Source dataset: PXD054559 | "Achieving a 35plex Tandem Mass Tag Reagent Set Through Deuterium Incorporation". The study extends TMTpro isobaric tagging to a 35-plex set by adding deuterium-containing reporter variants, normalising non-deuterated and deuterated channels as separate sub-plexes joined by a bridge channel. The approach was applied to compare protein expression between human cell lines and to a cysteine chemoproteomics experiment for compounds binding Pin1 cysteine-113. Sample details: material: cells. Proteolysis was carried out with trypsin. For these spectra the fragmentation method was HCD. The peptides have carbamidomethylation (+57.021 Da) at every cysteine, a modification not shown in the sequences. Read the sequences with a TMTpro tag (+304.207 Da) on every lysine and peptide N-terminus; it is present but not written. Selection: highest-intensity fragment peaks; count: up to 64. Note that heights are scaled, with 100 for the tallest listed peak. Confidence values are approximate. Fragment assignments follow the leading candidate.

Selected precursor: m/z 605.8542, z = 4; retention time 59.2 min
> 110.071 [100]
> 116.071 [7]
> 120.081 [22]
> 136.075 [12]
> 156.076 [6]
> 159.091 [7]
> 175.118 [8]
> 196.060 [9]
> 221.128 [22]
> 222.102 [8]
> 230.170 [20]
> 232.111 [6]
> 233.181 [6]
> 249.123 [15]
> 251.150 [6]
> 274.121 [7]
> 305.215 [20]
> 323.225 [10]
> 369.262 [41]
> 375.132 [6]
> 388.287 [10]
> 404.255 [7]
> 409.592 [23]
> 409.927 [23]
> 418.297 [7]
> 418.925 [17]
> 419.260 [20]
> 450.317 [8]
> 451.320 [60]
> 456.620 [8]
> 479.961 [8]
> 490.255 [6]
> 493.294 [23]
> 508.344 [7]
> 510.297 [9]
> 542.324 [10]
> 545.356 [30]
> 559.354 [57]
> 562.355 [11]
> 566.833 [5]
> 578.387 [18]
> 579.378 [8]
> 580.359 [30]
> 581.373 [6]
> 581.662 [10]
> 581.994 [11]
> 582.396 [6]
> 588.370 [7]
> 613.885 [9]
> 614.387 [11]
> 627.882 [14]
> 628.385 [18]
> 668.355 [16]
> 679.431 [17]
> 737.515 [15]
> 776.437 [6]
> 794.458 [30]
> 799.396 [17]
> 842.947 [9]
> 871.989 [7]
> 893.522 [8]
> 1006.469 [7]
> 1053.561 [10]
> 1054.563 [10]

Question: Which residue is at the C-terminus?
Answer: That is lysine (K).

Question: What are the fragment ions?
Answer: 451.320 is y_1, 580.359 is y_2, 679.431 is y_3, 794.458 is y_4, 893.522 is y_5, 1053.561 is y_6, 737.515 is b_1, 369.262 is b_1^2, 559.354 is b_4^2, 627.882 is b_5^2, 418.925 is b_5^3, 456.620 is b_6^3, 562.355 is y_2-H2O, 251.150 is int. HL, 274.121 is int. LC, 375.132 is int. CVD, 110.071 is imm(H), 159.091 is imm(W), 305.215 is tag ion, 419.260 is b_5^3 isotope, 628.385 is b_5^2 isotope, 1054.563 is y_6 isotope

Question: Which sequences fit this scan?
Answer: KPPWHLCVDVEK
Match probability: 99%
Competing matches: none

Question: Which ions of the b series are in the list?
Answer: b1, b4, b5 and b6.